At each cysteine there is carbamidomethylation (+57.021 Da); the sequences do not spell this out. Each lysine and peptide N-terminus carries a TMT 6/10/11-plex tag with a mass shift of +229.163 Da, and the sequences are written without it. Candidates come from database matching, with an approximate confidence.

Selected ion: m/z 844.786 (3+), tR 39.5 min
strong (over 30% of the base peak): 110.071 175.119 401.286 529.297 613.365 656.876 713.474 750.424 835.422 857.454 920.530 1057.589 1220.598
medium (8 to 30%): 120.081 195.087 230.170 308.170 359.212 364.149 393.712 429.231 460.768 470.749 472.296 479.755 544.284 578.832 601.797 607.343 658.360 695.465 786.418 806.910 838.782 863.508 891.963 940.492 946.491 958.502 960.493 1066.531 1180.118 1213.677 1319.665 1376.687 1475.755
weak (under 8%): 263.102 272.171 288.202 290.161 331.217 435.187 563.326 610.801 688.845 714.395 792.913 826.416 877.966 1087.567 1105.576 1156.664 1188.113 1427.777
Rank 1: EIGEQATFDVGVHGIHPDIIR [0.99]
Modifications: only the fixed ones; Monoisotopic mass: 2531.3335 Da; Bonds covered: 18 of 20; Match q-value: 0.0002; Protein match: Ribonuclease Y (rny, A0A6P1ZJR1); Protein positions: 301-321; Neutral mass: 2531.336 Da; Stretches of unproven order: G3-E4, P17-D18
Peak labels: 529.30 y9^2; 920.53 y8; 613.37 y5; 110.07 immonium H; 750.42 y6; 656.88 y12^2; 401.29 y3; 1220.60 b9; 1057.59 y9; 175.12 y1; 835.42 b14^2; 857.45 b6; 1213.68 y11; 1475.76 b12; 786.42 b5; 1376.69 b11; 607.34 y11^2; 960.49 b16^2; 359.21 b1; 806.91 b13^2; 120.08 immonium F; 658.36 b4; 891.96 b15^2; 958.50 b7; 838.78 precursor-H2O^3; 863.51 y7; 364.15 internal TFD; 1066.53 b18^2; 472.30 b2; 230.17 intact tag; 195.09 internal HG; 1319.67 b10; 578.83 y10^2; 308.17 internal HGI; 940.49 b7-H2O; 460.77 y8^2; 288.20 y2; 1087.57 y20^2; 435.19 internal ATFD; 263.10 internal FD; 1105.58 b8; 1427.78 y13; 1156.66 y10; 714.40 y13^2; 331.22 a1; 826.42 b14-H2O^2

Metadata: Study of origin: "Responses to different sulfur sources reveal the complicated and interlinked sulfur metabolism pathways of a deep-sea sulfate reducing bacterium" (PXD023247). Origin (species): Oceanidesulfovibrio marinus. Experimental condition: run type: fraction series; strain: CS1; material: cells. Digestion enzyme: trypsin. Fragmentation: HCD; instrument: Q Exactive Plus.